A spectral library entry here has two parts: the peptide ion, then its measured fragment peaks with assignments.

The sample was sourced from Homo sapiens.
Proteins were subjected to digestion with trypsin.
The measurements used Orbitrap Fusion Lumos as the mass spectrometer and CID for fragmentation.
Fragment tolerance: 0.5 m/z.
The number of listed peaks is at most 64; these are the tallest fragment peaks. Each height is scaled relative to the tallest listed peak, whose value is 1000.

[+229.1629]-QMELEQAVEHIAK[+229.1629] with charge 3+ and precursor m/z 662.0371
```text
> 230.22  33
> 349.43  173 <y4++>
> 366.41  57
> 376.32  187 <y1>
> 377.35  39 <y1 isotope>
> 405.01  60
> 413.98  57 <y5++>
> 430.95  151 <b5++>
> 433.36  29
> 447.37  974 <y2>
> 448.36  271 <y2 isotope>
> 489.43  38 <b2>
> 495.14  104 <b6++>
> 530.59  271 <b7++>
> 542.27  41
> 554.12  51
> 554.86  33
> 560.43  428 <y3>
> 561.45  175 <y3 isotope>
> 580.42  34
> 611.33  52
> 618.40  139 <b3>
> 619.42  63 <b3 isotope>
> 641.50  66
> 644.40  100 <b9++>
> 650.45  45
> 653.48  79
> 656.40  42
> 684.52  35
> 695.46  71
> 697.56  229 <y4>
> 698.61  184
> 699.46  138
> 704.56  44
> 713.34  1000 <b10++ or b4-H2O>
> 731.50  100 <b4>
> 732.50  84
> 748.98  32
> 756.04  93
> 769.85  625 <b11++>
> 770.63  51
> 782.45  49
> 805.48  219
> 814.37  48
> 826.56  133 <y5>
> 827.53  100
> 860.54  107 <b5>
> 861.49  74 <b5 isotope>
> 878.51  29
> 914.15  104
> 915.27  93
> 916.21  51
> 925.60  32 <y6>
> 926.56  92
> 988.60  57 <b6>
> 989.57  50
> 1059.61  110 <b7>
> 1060.60  94 <b7 isotope>
> 1061.64  57
> 1158.67  77 <b8>
> 1159.72  110
> 1287.70  137 <b9>
> 1288.67  249
> 1289.62  37
```
Assignment confidence: 0.99

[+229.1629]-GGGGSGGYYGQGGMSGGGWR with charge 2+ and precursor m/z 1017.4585
```text
> 344.24  115 <b2 or y2-NH3>
> 401.26  95 <b3 or y3-NH3>
> 458.27  133 <b4 or y4-NH3>
> 517.36  130 <a5>
> 545.36  236 <b5>
> 602.35  209 <b6>
> 619.29  156 <y6>
> 659.41  254 <b7>
> 660.30  122 <b7 isotope>
> 794.49  350 <a8>
> 795.54  165
> 807.41  138 <y8>
> 822.48  550 <b8>
> 823.44  506
> 847.38  102 <y9-NH3>
> 864.45  376 <y9>
> 865.48  375
> 957.49  109 <a9>
> 958.52  151
> 969.02  410
> 975.46  101 <y10-NH3>
> 985.60  470 <b9>
> 986.53  631
> 993.91  300
> 997.02  178
> 1000.08  352
> 1003.06  117
> 1009.09  687
> 1042.50  198 <b10>
> 1043.39  165 <b10 isotope>
> 1049.56  495 <y11>
> 1050.47  518
> 1170.65  380 <b11>
> 1171.61  627
> 1196.57  95
> 1212.59  244 <y12>
> 1213.58  522
> 1228.70  238
> 1284.67  229 <b13>
> 1285.66  218 <b13 isotope>
> 1376.73  179
> 1388.68  166
> 1415.65  189 <b14 or y14-NH3>
> 1416.72  432
> 1433.72  282
> 1489.69  146 <y15>
> 1490.70  518
> 1503.74  156
> 1560.73  158
> 1577.72  137
> 1617.79  234
> 1634.70  124
> 1674.76  222
> 1691.84  193
> 1748.76  368
> 1805.79  455
> 1859.84  183 <b19>
> 1860.90  252 <b19 isotope>
> 1862.85  105
> 1876.83  707
> 1877.84  1000
> 1878.79  400
> 1879.83  698
> 1880.88  491
```
Assignment confidence: 0.99

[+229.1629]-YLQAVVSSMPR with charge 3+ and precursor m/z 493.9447
```text
> 175.13  14
> 187.16  15
> 255.24  42 <y2-NH3>
> 272.25  127 <y2>
> 289.24  13
> 317.77  51
> 320.79  32
> 329.77  27 <y6-H2O++>
> 338.78  146 <y6++>
> 353.27  192 <b4++>
> 371.47  24
> 376.33  26
> 379.32  21
> 388.65  152 <y7++>
> 393.26  11
> 402.21  14
> 402.90  1000 <b5++>
> 404.32  13
> 423.74  21 <y8++>
> 437.29  16
> 438.39  18
> 451.52  27
> 452.41  968 <b6++>
> 458.12  13
> 460.27  11
> 472.30  26 <y4-H2O>
> 473.38  22
> 476.03  48
> 482.11  257
> 485.05  41
> 486.95  15
> 487.99  19
> 490.31  78 <y4>
> 506.40  12
> 515.19  12
> 516.18  13
> 521.39  48
> 530.41  239 <b8-H2O++>
> 539.49  40 <b8++>
> 541.33  33
> 543.68  12
> 544.35  19
> 559.31  26 <y5-H2O>
> 566.88  15
> 577.32  702 <y5>
> 578.30  63 <y5 isotope>
> 595.93  141 <b9-H2O++>
> 604.96  52 <b9++>
> 634.44  73 <b3>
> 640.35  25
> 658.39  36 <y6-H2O>
> 676.43  521 <y6>
> 677.35  66 <y6 isotope>
> 705.47  403 <b4>
> 706.45  39 <b4 isotope>
> 740.45  29
> 741.44  10
> 775.54  24 <y7>
> 804.58  326 <b5>
> 805.56  38 <b5 isotope>
> 846.52  16 <y8>
> 903.62  14 <b6>
```
Assignment confidence: 0.99

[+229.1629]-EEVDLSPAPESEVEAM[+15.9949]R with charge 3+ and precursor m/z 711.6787
```text
> 322.25  16 <y2>
> 393.24  41 <y3>
> 395.26  16
> 408.25  26
> 430.39  13
> 437.78  13
> 442.90  109
> 451.81  93 <b6++>
> 485.32  30
> 491.37  131
> 500.29  46
> 522.34  122 <y4>
> 523.39  49
> 526.80  27
> 532.40  822 <y9++>
> 535.86  138 <b8++>
> 542.01  24
> 584.41  20 <b9++>
> 587.39  36 <b3>
> 593.34  15
> 607.46  24 <y11-H2O++>
> 611.43  16
> 616.46  1000 <y11++>
> 621.41  118 <y5>
> 648.96  28 <b10++>
> 659.94  139 <y12++>
> 671.27  17
> 680.06  42
> 690.44  48
> 692.43  21 <b11++>
> 695.41  13
> 698.40  13
> 699.85  34
> 702.38  66 <b4>
> 703.03  50
> 748.08  46 <b12-H2O++>
> 750.44  43 <y6>
> 756.98  38 <b12++>
> 797.49  18
> 806.55  73 <b13++>
> 815.54  209 <b5>
> 816.50  20 <b5 isotope>
> 837.44  69 <y7>
> 839.52  17
> 870.99  22 <b14++>
> 879.53  13
> 884.55  127 <b6-H2O>
> 901.65  19
> 902.55  664 <b6>
> 903.56  84 <b6 isotope>
> 906.66  28 <b15++>
> 926.53  22
> 966.41  18
> 980.25  23 <b16++>
> 1045.54  15
> 1052.66  25 <b8-H2O>
> 1063.52  362 <y9>
> 1064.52  55 <y9 isotope>
> 1070.64  428 <b8>
> 1071.66  61 <b8 isotope>
> 1134.59  24 <y10>
> 1231.67  77 <y11>
> 1232.63  14 <y11 isotope>
> 1265.89  14
```
Assignment confidence: 0.99

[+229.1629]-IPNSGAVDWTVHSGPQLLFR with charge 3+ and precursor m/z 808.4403
```text
> 315.29  68 <a1>
> 343.29  208 <b1>
> 385.20  73
> 434.98  86 <b7++>
> 518.89  287
> 527.87  276 <y9++>
> 548.33  47 <y4>
> 554.39  43 <b3>
> 568.38  100 <y10-H2O++>
> 577.34  58 <y10++>
> 585.42  74 <b9++>
> 626.87  82 <b10-H2O++>
> 627.99  94 <y11++>
> 635.94  120 <b10++>
> 641.37  106 <b4>
> 676.43  110 <y5>
> 698.57  47 <b5>
> 712.06  203 <y12-H2O++>
> 720.99  511 <y12++>
> 740.03  102
> 754.00  440 <b12++>
> 759.43  54
> 769.49  247 <b6>
> 773.52  220 <y6>
> 778.51  72 <y13++>
> 780.57  54
> 783.52  76
> 788.25  101
> 790.63  67
> 792.48  113
> 793.65  51
> 796.66  135
> 797.46  297 <b13++>
> 799.52  43
> 817.03  46 <b14-H2O++>
> 826.12  87 <b14++>
> 830.60  713 <y7>
> 831.68  48 <y7 isotope>
> 868.59  226 <b7>
> 917.60  1000 <y8>
> 918.54  99 <y8 isotope>
> 938.63  72 <b16++>
> 967.84  43
> 982.68  45
> 983.68  881 <b8>
> 995.03  110 <b17++>
> 1032.16  165 <y19-H2O++>
> 1036.66  88 <y9-H2O>
> 1041.14  730 <y19++>
> 1051.64  133 <b18++>
> 1054.65  827 <y9>
> 1055.59  66 <y9 isotope>
> 1123.68  119
> 1125.12  178 <b19++>
> 1133.85  60
> 1153.74  228 <y10>
> 1169.70  103 <b9>
> 1252.69  80 <b10-H2O>
> 1254.76  163 <y11>
> 1270.76  189 <b10>
> 1351.79  93 <b11-H2O>
> 1369.81  496 <b11>
> 1370.86  56 <b11 isotope>
> 1440.82  57 <y12>
```
Assignment confidence: 0.99